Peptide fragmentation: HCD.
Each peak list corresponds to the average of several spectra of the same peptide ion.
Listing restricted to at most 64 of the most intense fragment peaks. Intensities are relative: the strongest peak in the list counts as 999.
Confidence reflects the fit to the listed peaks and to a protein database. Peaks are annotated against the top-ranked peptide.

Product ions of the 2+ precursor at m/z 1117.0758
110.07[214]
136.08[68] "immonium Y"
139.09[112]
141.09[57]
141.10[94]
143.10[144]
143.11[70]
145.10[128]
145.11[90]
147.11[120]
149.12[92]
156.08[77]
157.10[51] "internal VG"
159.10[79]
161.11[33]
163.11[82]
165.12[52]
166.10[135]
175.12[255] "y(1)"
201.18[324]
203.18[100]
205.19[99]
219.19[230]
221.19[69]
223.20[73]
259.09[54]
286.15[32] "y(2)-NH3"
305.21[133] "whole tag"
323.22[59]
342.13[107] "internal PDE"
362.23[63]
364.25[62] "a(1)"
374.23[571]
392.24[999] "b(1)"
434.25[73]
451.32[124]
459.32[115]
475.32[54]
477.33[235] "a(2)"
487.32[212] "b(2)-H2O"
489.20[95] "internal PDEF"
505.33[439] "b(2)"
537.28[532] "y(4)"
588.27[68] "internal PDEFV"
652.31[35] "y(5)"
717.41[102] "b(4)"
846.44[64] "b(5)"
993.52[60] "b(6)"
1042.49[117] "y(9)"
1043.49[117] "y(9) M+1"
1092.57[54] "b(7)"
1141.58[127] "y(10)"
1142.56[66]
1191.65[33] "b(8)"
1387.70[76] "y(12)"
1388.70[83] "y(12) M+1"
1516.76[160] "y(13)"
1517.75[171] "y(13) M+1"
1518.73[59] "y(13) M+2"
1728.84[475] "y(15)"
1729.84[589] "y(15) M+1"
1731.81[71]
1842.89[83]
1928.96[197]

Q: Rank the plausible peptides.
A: (+304.21)-SIPDEFVVGYGIDYAQR
Conf.: almost certain

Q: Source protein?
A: Hypoxanthine phosphoribosyltransferase (hpt, P0A9M2), residues 147 to 163.